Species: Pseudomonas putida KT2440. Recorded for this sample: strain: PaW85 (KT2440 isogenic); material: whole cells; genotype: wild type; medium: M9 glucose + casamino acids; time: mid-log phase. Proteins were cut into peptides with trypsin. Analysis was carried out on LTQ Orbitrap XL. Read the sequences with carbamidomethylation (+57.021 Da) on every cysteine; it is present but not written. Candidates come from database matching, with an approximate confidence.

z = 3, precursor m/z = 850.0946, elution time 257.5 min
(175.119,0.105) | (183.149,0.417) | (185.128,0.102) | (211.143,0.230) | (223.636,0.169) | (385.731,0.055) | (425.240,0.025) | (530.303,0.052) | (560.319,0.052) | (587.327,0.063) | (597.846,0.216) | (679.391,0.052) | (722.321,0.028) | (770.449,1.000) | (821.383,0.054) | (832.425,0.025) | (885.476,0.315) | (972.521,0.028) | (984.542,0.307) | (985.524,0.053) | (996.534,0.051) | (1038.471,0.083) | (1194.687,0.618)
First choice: DGSLYWVDSTMVPLVDPLTGQVR (0.90)
Modifications: none
Monoisotopic mass: 2547.2679 Da
Explained intensity: 83%
Cleavages seen: 8 of 22
Organism: Pseudomonas putida
Stretches of unproven order: D1-W6, D8-V12, P13-L14, P17-L18, T19-V22
Peak annotations:
y1 175.119
internal-PL-CO 183.149
internal-PL 211.143
y7 2+ 385.731
internal-PLVD 425.240
y5 560.319
y11 2+ 597.846
b6 722.321
y7 770.449
b7 821.383
y8 885.476
y9 984.542
y11 1194.687